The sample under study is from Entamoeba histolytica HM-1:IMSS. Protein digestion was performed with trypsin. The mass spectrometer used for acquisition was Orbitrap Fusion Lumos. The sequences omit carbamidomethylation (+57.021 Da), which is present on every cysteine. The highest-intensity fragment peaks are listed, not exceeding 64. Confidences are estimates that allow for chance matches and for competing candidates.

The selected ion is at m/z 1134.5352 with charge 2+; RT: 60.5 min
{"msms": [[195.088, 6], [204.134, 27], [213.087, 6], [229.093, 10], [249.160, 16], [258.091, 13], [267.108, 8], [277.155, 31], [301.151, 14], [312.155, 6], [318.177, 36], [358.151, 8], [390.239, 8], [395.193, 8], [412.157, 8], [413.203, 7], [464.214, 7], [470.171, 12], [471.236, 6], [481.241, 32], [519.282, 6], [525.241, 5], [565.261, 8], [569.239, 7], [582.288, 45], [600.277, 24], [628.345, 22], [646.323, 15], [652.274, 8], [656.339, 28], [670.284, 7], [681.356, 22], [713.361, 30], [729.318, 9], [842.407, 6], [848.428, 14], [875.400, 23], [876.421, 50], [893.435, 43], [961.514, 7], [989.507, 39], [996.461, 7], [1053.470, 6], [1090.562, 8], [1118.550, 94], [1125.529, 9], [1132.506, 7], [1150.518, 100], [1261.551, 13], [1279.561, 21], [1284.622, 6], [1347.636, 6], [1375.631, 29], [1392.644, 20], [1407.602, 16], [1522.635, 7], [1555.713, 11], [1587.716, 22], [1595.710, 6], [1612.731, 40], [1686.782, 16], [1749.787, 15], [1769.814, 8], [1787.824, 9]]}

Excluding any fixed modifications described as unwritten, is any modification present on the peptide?
Nope.

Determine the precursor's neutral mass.
It comes to 2267.056 Da, via (m/z − 1.00728) × 2.

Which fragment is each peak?
int. HG: 195.088
y2: 204.134
int. PD: 213.087
a2: 249.160
int. PC: 258.091
int. EH: 267.108
b2: 277.155
y3-NH3: 301.151
int. PDV: 312.155
y3: 318.177
int. HGY: 358.151
b3: 390.239
int. PDVT: 413.203
y4-NH3: 464.214
int. PCPD: 470.171
int. HGYL: 471.236
y4: 481.241
b4: 519.282
y5-NH3: 565.261
int. PCPDV: 569.239
y5: 582.288
a5: 628.345
b5: 656.339
int. PCPDVT: 670.284
y6: 681.356
b6: 713.361
a7: 848.428
y15(2+): 875.400
b7: 876.421
y8: 893.435
a8: 961.514
b8: 989.507
y17(2+): 996.461
y9: 1053.470
a9: 1090.562
b9: 1118.550
precursor-H2O(2+): 1125.529
y10-H2O: 1132.506
y10: 1150.518
y11-H2O: 1261.551
y11: 1279.561
a11: 1347.636
b11: 1375.631
y12: 1392.644
y13: 1555.713
b13: 1587.716
y14-NH3: 1595.710
y14: 1612.731
b14: 1686.782
y15: 1749.787
b15-H2O: 1769.814
b15: 1787.824

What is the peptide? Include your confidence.
YLIEHGYLEPCPDVTYNGK
Reliability: firm, 99%

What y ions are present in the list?
y2, y3, y4, y5, y6, y8, y9, y10, y11, y12, y13, y14, y15 and y17.

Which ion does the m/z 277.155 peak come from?
The ion at m/z 277.155 is b2, corresponding to the first 2 residues (YL), charge 1+.

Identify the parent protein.
PPi-type phosphoenolpyruvate carboxykinase 1 (PEPCK1, C4LY96), residues 944 to 962 (other genes whose proteins hold it: 2).